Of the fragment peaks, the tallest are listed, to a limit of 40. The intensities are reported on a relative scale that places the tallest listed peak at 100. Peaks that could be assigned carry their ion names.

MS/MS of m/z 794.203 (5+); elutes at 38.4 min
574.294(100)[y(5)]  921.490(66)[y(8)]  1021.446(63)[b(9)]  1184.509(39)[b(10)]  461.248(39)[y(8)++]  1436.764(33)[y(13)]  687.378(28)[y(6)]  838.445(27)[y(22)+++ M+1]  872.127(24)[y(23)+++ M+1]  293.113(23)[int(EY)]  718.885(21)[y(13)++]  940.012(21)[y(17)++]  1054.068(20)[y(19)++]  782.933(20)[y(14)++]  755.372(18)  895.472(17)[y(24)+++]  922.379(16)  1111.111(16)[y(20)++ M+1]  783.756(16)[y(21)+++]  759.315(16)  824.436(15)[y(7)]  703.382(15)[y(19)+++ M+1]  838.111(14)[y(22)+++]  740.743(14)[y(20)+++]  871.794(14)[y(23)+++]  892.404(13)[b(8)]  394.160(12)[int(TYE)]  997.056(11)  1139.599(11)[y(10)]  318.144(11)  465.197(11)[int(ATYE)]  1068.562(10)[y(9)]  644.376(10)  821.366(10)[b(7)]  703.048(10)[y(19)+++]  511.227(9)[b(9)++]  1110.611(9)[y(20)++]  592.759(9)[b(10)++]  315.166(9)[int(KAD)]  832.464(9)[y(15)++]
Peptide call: VYKADEDAEYVATYEIDLSQVKPTVAFPHLPSNTR
ID confidence: 0.99
Next best: none found
Mods: none
Explained intensity: 90%
Cleavages seen: 20 of 34
Taxon: Acetivibrio thermocellus
Measured neutral mass: 3965.979 Da
Order not shown by the fragments: V1-D7, D17-L18, S19-Q20, P23-V25, P31-R35

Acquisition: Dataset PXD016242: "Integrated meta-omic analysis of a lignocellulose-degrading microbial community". Conditions of this sample: organism: SEM1b microbial consortium (Ruminiclostridium thermocellum, Coprothermobacter proteolyticus, Methanothermobacter thermautotrophicus and others); material: cells from culture; medium: spruce cellulose medium; time: 13 h. Enzyme: trypsin. Data were collected with HCD fragmentation on Q Exactive.